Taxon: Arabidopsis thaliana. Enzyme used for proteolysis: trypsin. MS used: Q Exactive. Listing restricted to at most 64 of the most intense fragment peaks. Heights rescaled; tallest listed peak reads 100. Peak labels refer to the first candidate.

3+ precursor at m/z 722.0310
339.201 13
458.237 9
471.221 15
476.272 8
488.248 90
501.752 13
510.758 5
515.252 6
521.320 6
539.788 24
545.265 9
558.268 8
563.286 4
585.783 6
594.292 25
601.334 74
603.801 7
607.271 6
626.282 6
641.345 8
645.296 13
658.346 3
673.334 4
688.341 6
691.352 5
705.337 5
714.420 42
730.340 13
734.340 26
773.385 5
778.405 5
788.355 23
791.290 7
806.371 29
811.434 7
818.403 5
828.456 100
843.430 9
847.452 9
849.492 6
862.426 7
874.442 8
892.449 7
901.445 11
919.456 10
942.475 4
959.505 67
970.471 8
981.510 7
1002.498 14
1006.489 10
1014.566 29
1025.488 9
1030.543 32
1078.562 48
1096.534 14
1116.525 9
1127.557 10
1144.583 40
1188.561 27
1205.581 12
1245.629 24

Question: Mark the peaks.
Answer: 488.25: y4 | 601.33: y5 +L | 714.42: y6 +I | 828.46: y7 +N | 959.51: y8 +M | 1030.54: y9 +A | 1144.58: y10 +N | 1245.63: y11 +T | 563.29: b5 | 691.35: b6 +Q | 806.37: b7 +D | 919.46: b8 +L | 1205.58: b11 +TNA | 471.22: y4-NH3 | 811.43: y7-NH3 | 942.48: y8-NH3 | 1127.56: y10-NH3 | 892.45: y16-H2O 2+ | 458.24: b4-H2O | 673.33: b6-H2O | 788.36: b7-H2O | 1002.50: b9-H2O | 1116.53: b10-H2O | 1188.56: b11-NH3

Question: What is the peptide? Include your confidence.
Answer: QAYLSQDLTNAMNILPESR (firm, 99%)

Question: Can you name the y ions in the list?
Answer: y4, y5, y6, y7, y8, y9, y10 and y11.